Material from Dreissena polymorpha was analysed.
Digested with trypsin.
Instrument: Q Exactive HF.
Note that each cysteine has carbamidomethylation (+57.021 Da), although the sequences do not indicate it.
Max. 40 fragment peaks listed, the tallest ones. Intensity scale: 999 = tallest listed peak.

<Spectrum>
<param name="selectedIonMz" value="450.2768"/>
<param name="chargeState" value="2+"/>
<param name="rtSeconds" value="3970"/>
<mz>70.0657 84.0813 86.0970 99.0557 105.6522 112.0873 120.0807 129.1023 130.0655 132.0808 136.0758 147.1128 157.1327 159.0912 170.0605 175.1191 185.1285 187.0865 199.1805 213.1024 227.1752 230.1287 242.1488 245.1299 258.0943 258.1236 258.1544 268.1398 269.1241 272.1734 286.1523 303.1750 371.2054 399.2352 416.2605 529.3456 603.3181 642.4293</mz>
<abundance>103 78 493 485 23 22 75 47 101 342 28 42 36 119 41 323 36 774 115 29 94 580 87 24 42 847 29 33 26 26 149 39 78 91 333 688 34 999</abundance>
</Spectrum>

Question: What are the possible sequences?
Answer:
#1 AWLIIQR - 0.99

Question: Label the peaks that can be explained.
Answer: 175.1191 is y1; 303.1750 is y2; 416.2605 is y3; 529.3456 is y4; 642.4293 is y5; 258.1236 is b2; 371.2054 is b3; 286.1523 is y2-NH3; 399.2352 is y3-NH3; 230.1287 is a2; 199.1805 is LI-CO internal; 227.1752 is LI internal; 242.1488 is IQ internal; 86.0970 is L/I immonium; 112.0873 is R-NH3 immonium; 159.0912 is W immonium

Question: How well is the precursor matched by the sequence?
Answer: theoretical_mz=450.2767; error=+0.2 ppm.

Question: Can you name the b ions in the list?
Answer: b2 and b3.